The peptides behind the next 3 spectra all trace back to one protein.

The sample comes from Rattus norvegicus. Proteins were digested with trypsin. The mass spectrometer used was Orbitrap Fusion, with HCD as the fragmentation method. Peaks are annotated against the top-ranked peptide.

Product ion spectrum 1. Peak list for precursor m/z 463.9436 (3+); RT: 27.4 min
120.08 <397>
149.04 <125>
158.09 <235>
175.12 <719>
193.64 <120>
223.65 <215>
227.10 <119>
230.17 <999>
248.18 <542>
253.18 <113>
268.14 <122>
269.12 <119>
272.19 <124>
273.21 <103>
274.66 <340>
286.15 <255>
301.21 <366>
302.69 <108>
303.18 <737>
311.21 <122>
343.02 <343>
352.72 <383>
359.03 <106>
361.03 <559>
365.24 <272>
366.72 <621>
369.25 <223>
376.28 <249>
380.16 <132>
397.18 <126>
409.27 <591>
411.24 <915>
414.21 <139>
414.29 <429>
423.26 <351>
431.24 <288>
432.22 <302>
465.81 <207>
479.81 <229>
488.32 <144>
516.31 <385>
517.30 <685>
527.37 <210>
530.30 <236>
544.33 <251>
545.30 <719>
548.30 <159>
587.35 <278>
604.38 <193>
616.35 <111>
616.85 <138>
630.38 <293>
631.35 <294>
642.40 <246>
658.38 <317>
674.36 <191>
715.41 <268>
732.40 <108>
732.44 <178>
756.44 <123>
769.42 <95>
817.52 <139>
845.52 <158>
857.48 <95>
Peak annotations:
- 120.08: immonium F
- 158.09: y1-NH3
- 175.12: y1
- 193.64: b1^2
- 230.17: tag ion
- 286.15: y2-NH3
- 302.69: b3^2
- 303.18: y2
- 366.72: b4^2
- 414.21: y3-H2O
- 423.26: b5^2
- 432.22: y3
- 479.81: b6^2
- 516.31: b2-NH3
- 544.33: b7^2
- 587.35: b3-NH3
- 604.38: b3
- 658.38: y5
- 715.41: b4-NH3
- 732.44: b4
- 769.42: y6-NH3
- 817.52: a5
- 845.52: b5
- 857.48: y7
Putative peptide: (+229.16)-RFAQLIEQR
How sure: secure
Lower-ranked matches: none close

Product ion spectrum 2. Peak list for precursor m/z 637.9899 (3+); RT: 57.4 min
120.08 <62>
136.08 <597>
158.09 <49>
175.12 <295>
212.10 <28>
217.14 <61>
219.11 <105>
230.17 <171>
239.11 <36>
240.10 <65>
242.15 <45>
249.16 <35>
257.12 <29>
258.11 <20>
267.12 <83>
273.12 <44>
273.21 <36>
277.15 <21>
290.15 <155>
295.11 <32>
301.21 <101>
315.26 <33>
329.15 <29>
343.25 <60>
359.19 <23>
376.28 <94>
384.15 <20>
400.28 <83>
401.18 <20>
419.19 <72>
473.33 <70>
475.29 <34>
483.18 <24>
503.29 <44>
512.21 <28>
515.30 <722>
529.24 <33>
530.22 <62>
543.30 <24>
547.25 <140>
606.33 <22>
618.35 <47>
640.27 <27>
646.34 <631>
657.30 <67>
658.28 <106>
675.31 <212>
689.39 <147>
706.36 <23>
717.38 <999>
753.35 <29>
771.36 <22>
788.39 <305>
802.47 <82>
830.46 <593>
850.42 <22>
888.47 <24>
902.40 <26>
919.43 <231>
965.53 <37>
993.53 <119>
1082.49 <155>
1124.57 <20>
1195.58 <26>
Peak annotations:
- 136.08: immonium Y
- 158.09: y1-NH3
- 175.12: y1
- 230.17: tag ion
- 240.10: internal QE-H2O
- 242.15: internal LQ
- 249.16: internal LY-CO
- 257.12: internal QQ
- 258.11: internal QE
- 267.12: internal YM-CO
- 273.12: y2-NH3
- 273.21: a1
- 277.15: internal LY
- 290.15: y2
- 295.11: internal YM
- 301.21: b1
- 329.15: y5-H2O^2
- 400.28: b2
- 401.18: y3-H2O
- 419.19: y3
- 515.30: b3
- 529.24: y4-H2O
- 530.22: y4-NH3
- 547.25: y4
- 618.35: a4
- 646.34: b4
- 657.30: y5-H2O
- 658.28: y5-NH3
- 675.31: y5
- 689.39: a5
- 717.38: b5
- 771.36: y6-NH3
- 788.39: y6
- 802.47: a6
- 830.46: b6
- 902.40: y7-NH3
- 919.43: y7
- 965.53: a7
- 993.53: b7
- 1082.49: y8
- 1124.57: b8
- 1195.58: y9
Putative peptide: (+229.16)-AVDMALYMLQQEDR
How sure: secure
Lower-ranked matches: none close

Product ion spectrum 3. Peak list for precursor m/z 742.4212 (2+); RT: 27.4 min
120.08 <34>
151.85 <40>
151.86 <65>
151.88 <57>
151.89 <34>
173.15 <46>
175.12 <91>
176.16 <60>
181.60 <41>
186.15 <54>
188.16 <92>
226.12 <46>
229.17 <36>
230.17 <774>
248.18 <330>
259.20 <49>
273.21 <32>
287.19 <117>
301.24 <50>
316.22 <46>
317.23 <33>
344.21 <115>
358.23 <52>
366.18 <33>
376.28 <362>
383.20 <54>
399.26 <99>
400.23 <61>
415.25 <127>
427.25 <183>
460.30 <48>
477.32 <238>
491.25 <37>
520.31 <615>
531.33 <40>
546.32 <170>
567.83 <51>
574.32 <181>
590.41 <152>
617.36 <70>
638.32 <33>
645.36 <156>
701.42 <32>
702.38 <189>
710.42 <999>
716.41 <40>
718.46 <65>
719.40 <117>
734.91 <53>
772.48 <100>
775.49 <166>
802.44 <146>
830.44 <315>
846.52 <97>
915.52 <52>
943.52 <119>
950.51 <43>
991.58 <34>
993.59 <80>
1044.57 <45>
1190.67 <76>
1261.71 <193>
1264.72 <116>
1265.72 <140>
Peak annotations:
- 120.08: immonium F
- 230.17: tag ion
- 259.20: a1
- 287.19: b1
- 316.22: a2
- 344.21: b2
- 376.28: y1
- 415.25: y6-NH3^2
- 427.25: b3-CH4SO
- 460.30: y2-NH3
- 477.32: y2
- 491.25: b3
- 574.32: b4-CH4SO
- 590.41: y3
- 638.32: b4
- 645.36: b5-CH4SO
- 702.38: b6-CH4SO
- 710.42: prec-CH4SO^2
- 718.46: y4
- 775.49: y5
- 830.44: b7-CH4SO
- 846.52: y6
- 943.52: b8-CH4SO
- 993.59: y7
- 1044.57: b9-CH4SO
Putative peptide: (+229.16)-GGM(+15.99)FAGQLTK(+229.16)
How sure: secure
Lower-ranked matches: none close

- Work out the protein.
  Lysophosphatidic acid phosphatase type 6 (Acp6, F6Q1U6).

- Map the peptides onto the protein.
  GGMFAGQLTK (105-114), RFAQLIEQR (259-267), AVDMALYMLQQEDR (268-281).

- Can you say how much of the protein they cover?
  Coverage 8% (33/413 residues).